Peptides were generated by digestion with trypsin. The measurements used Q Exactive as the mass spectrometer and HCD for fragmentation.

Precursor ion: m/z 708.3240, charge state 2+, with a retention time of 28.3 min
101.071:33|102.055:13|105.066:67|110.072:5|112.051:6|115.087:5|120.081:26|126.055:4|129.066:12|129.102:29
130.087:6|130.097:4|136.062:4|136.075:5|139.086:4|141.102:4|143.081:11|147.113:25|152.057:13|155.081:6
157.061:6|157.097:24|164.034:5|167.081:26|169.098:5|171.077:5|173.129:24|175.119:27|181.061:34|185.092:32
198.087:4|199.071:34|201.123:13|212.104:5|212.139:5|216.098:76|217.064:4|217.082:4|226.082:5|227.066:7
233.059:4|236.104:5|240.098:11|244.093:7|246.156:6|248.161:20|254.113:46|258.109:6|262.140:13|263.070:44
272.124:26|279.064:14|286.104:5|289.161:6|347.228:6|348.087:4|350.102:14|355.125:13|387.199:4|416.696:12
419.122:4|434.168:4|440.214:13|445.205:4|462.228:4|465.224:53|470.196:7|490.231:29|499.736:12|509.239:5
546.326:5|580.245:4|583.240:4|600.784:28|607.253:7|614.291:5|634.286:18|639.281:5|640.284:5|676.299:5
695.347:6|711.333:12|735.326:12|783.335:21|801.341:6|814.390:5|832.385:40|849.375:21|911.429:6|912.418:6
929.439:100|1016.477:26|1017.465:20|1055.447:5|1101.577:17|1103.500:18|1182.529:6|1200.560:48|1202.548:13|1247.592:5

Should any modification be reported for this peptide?
None.

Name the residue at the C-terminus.
Lysine (K).

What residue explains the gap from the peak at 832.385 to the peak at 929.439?
Delta = 97.054; match: proline (P) (residue mass 97.053).

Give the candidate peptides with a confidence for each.
SQPSSPPTGSPMDK
P(correct): 99%

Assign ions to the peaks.
101.071	imm. Q
129.102	y1-H2O
130.087	y1-NH3
147.113	y1
198.087	b2-H2O
199.071	b2-NH3
216.098	b2
254.113	int. PSS-H2O
262.140	y2
272.124	int. PSS
416.696	y8^2
440.214	int. PPTGS
465.224	y9^2
470.196	b5-NH3
490.231	y4
499.736	y10-H2O^2
600.784	y12^2
634.286	y6
735.326	y7
832.385	y8
911.429	y9-H2O
912.418	y9-NH3
929.439	y9
1016.477	y10
1103.500	y11
1182.529	y12-H2O
1200.560	y12

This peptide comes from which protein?
Signal recognition particle receptor subunit alpha homolog (SrpRalpha, Q9U5L1), residues 170 to 183.

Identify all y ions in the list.
y1, y2, y4, y6, y7, y8, y9, y10, y11 and y12.